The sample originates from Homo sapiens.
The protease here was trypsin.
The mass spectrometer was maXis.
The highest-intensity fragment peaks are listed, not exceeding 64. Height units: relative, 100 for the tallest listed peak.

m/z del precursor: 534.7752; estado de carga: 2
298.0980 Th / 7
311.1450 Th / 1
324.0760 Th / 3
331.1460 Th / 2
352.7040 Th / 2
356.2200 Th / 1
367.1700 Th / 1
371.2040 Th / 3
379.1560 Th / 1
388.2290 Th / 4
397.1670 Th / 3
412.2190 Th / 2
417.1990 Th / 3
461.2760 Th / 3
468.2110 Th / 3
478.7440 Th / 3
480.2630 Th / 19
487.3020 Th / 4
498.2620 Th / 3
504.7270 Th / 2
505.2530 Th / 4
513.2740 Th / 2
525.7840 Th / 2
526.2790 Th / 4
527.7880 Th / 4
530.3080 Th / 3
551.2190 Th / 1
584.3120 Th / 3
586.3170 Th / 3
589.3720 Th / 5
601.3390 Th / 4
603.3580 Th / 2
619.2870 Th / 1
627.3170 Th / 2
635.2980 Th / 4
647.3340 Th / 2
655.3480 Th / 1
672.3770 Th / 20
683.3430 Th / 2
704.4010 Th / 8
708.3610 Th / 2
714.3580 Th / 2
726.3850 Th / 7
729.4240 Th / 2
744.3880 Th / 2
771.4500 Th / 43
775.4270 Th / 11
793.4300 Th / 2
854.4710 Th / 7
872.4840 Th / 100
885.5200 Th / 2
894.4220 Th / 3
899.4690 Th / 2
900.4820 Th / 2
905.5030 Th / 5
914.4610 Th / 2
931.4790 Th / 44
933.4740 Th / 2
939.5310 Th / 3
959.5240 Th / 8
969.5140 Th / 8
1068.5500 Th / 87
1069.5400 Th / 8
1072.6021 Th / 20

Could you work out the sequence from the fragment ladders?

A neutral mass of 1067.536 Da follows from the precursor at m/z 534.7752 with charge 2+.

y ions, from the C-terminus, starting at water plus a proton (19.018):
y? 388.2290: +369.2112 = a stretch of undetermined residues
y? 487.3020: +99.0730 = V
y? 601.3390: +114.0370 = N
y? 672.3770: +71.0380 = A
y? 771.4500: +99.0730 = V
y? 931.4790: +160.0290 = C(+57.02)
Going from the last y ion to the whole peptide (MH+): 137.06 = H

b ladder, starting at 1.007 for a proton, read from the N-terminus:
b2 298.0980: +297.0907 = perhaps C(+57.02) + H (order unknown)
b3 397.1670: +99.0690 = V
b4 468.2110: +71.0440 = A
b? 894.4220: +426.2110 = a stretch of undetermined residues
Remaining mass between the last b ion and MH+ - H2O: 156.11 = R

b 894.4220 plus y 388.2290 differs from the neutral mass plus two protons by 213.10 = perhaps N + V (order unknown)

Putting the steps together: HC[Carbamidomethyl]VANV[gap 213.10]R. This is not a full sequence.

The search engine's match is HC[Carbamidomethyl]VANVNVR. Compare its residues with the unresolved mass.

213.10 = NV (calculated 213.111)
Its calculated mass is 1067.529 Da, and the precursor gives 1067.536.

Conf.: confident
Ion assignments:
388.23  y3
487.30  y4
601.34  y5
672.38  y6
771.45  y7
931.48  y8
298.10  b2
397.17  b3
468.21  b4
894.42  b8
371.20  y3-17
584.31  y5-17
655.35  y6-17
914.46  y8-17
379.16  b3-18
331.15  internal-C[Carbamidomethyl]VA